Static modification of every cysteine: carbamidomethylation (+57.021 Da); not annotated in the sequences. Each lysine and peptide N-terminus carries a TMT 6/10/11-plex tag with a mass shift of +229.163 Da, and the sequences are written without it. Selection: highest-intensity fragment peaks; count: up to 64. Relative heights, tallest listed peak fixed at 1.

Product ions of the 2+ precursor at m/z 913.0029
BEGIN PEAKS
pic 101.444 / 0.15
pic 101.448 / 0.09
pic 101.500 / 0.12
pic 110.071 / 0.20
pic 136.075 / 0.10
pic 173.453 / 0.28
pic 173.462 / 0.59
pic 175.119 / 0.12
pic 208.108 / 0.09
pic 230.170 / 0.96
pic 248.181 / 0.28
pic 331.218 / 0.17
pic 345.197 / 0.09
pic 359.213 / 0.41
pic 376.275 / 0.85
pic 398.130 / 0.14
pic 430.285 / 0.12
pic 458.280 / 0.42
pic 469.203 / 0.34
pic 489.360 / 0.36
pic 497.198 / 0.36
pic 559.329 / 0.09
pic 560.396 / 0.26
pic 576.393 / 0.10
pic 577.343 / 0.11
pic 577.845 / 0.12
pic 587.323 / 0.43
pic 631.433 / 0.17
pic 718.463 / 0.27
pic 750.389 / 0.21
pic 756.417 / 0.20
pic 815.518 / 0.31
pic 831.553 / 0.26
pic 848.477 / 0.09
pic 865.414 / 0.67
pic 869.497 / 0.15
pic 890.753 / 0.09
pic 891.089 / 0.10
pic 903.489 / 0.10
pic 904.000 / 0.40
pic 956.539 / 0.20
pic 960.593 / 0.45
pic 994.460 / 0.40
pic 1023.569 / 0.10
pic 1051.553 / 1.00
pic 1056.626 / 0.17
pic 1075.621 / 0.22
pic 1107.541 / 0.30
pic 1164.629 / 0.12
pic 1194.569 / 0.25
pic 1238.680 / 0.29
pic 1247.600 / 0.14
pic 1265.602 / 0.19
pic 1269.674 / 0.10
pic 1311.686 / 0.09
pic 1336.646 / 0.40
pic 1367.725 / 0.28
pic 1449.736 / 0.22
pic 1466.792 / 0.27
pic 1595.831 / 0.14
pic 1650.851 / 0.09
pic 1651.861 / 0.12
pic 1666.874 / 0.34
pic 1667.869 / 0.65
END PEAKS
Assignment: EVEYDELSAALK
Confidence: 99%
Close rivals: none in contention
Molecular formula: C76[13C]8H135N15[15N]2O27
Calculated monoisotopic mass: 1823.9922 Da
Intensity explained: 57%
Bonds covered: 11 of 11
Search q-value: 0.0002
Organism: Homo sapiens
Peaks accounted for:
ion	m/z
immonium Y	136.075
whole tag	230.170
a1+	331.218
b1+	359.213
y1+	376.275
a2+	430.285
b2+	458.280
y2+	489.360
a3+	559.329
y3+	560.396
b3+	587.323
y4+	631.433
y5+	718.463
b4+	750.389
y6+	831.553
b5+	865.414
precursor-H2O++	904.000
y7+	960.593
b6+	994.460
y8+	1075.621
b7+	1107.541
b8+	1194.569
y9+	1238.680
b9-H2O+	1247.600
b9+	1265.602
b10+	1336.646
y10+	1367.725
b11+	1449.736
y11+	1466.792

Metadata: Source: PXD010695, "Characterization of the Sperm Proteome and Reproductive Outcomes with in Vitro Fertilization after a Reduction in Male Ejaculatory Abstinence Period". Organism(s): Homo sapiens. Sample details: material: sperm from semen; clinical group: normal. Protein digestion was performed with trypsin. Fragment spectra were generated by HCD and measured on Orbitrap Fusion.